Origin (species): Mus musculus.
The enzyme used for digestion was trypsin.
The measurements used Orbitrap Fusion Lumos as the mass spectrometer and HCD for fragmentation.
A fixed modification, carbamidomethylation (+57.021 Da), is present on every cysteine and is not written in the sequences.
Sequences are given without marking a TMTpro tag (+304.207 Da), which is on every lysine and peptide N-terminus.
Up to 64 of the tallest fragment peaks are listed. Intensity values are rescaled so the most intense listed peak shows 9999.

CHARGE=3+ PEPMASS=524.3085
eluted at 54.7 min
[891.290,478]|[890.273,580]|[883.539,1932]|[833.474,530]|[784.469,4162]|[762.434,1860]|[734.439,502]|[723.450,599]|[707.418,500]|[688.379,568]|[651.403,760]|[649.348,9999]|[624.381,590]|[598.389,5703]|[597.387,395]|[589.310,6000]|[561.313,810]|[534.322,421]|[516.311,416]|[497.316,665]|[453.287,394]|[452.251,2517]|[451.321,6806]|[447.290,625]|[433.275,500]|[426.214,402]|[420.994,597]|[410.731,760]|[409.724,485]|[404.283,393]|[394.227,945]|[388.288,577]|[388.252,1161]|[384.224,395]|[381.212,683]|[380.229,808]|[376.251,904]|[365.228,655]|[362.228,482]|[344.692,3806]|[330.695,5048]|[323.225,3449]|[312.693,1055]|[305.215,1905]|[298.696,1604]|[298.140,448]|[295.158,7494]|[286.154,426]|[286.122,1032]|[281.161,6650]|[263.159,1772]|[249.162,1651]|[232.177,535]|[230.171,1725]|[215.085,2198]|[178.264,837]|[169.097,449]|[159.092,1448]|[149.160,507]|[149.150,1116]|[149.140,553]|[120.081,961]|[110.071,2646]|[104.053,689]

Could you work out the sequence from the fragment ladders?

The precursor sits at m/z 524.3085 with charge 3+, so the neutral mass is 1569.904 Da.

Series: y; read from: C-terminus; start: water plus a proton (19.018):
y1 451.321: +432.303 = K(+304.21)
y2 598.389: +147.068 = F
y3 784.469: +186.080 = W
y4 883.539: +99.070 = V
Mass difference, last y ion to MH+: 687.37 = a gap that this step does not resolve

Reading from the N-terminal end, the b series starts at a proton (1.007):
b1 452.251: +451.244 = M(+15.99) with the terminal +304.21
b2 589.310: +137.059 = H
b3 688.379: +99.069 = V

This spectrum was matched to M[+15.9949]HVVWFK, which has a computed mass of 1569.899 Da.

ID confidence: 0.99
Peak annotations: 104.05 imm. M; 110.07 imm. H; 120.08 imm. F; 159.09 imm. W; 286.15 b2-H2O++; 295.16 b2++; 305.22 tag ion; 344.69 b3++; 384.22 y3-NH3++; 394.23 b4++; 451.32 y1+; 452.25 b1+; 561.31 a2+; 589.31 b2+; 598.39 y2+; 624.38 b3-CH4SO+; 688.38 b3+; 723.45 b4-CH4SO+; 784.47 y3+; 883.54 y4+